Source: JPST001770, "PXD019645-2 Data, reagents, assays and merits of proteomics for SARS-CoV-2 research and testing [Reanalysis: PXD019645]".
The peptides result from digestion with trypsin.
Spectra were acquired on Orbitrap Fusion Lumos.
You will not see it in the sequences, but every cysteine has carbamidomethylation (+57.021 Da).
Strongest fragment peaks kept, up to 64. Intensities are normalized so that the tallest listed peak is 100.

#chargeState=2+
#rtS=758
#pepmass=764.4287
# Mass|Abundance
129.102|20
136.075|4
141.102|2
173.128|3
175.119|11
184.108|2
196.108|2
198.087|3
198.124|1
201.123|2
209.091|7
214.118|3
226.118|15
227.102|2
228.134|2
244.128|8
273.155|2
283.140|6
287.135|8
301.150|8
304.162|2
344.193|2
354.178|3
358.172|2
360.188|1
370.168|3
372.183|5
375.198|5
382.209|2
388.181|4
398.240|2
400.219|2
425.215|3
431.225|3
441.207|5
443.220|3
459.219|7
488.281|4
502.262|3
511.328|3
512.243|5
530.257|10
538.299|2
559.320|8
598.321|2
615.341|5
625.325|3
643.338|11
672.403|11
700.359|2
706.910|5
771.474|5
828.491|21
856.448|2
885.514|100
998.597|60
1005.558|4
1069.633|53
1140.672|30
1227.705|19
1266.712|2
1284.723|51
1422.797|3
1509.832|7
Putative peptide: DKGSAALGGVLALAER
Chance of being right: 0.99
PTMs: none
Elemental formula: C65H114N20O22
Precursor error: +0.8 ppm
Share of listed intensity explained: 86%
Backbone bonds with an ion: 15 of 15
Order not fixed by the main ion series: none
Peak labels:
y1+: 175.119
y2+: 304.162
y3+: 375.198
y4+: 488.281
y5+: 559.320
y6+: 672.403
y7+: 771.474
y8+: 828.491
y9+: 885.514
y10+: 998.597
y11+: 1069.633
y12+: 1140.672
y13+: 1227.705
y14+: 1284.723
y15++: 706.910
b2+: 244.128
b3+: 301.150
b4+: 388.181
b5+: 459.219
b6+: 530.257
b7+: 643.338
b8+: 700.359
b10+: 856.448
y2-NH3+: 287.135
y3-NH3+: 358.172
y14-H2O+: 1266.712
b2-H2O+: 226.118
b2-NH3+: 227.102
b3-H2O+: 283.140
b4-H2O+: 370.168
b5-H2O+: 441.207
b6-H2O+: 512.243
b7-H2O+: 625.325
a3+: 273.155
a4+: 360.188
a5+: 431.225
a6+: 502.262
a7+: 615.341
int GGV: 214.118
int LGG: 228.134
int KGSA: 344.193